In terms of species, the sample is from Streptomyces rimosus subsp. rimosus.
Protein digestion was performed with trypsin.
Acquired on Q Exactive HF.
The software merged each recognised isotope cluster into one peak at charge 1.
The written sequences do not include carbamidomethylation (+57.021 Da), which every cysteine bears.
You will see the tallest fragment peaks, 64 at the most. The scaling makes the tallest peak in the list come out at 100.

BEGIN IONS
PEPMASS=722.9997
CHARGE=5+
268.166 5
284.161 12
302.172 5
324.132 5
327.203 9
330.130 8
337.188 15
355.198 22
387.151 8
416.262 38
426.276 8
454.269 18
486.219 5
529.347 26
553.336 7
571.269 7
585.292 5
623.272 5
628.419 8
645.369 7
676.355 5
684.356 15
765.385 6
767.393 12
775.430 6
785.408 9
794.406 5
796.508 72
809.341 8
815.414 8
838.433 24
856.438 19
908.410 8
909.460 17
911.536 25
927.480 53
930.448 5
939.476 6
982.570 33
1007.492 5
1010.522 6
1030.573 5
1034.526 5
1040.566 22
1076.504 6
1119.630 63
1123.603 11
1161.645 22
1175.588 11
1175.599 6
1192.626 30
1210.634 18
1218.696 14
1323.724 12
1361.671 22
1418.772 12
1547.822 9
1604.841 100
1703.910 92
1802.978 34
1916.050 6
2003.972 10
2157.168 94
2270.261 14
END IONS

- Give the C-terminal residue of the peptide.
  The residue is arginine (R).

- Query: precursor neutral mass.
  3609.962 Da, obtained as 5 × (m/z − 1.00728).

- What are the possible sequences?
  LAEEQLTAALTSLLPGSLVVGEEAVHADPAVLGALR
Match probability: 0.99

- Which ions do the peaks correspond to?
  416.262 → y4
529.347 → y5
628.419 → y6
796.508 → y8
911.536 → y9
982.570 → y10
1119.630 → y11
1218.696 → y12
645.369 → y13²⁺
1418.772 → y14
1547.822 → y15
1604.841 → y16
1703.910 → y17
1802.978 → y18
1916.050 → y19
1030.573 → y21²⁺
2157.168 → y22
2270.261 → y23
571.269 → b5
684.356 → b6
785.408 → b7
856.438 → b8
927.480 → b9
1040.566 → b10
794.406 → y16-NH3²⁺
767.393 → b7-H2O
838.433 → b8-H2O
909.460 → b9-H2O
1123.603 → b11-H2O
1210.634 → b12-H2O
1323.724 → b13-H2O
268.166 → internal-LPG
284.161 → internal-LTS-H2O
302.172 → internal-LTS
324.132 → internal-HAD
330.130 → internal-AEE
355.198 → internal-LPGS
387.151 → internal-EEQ
454.269 → internal-PGSLV
553.336 → internal-PGSLVV

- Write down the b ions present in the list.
  b5, b6, b7, b8, b9 and b10.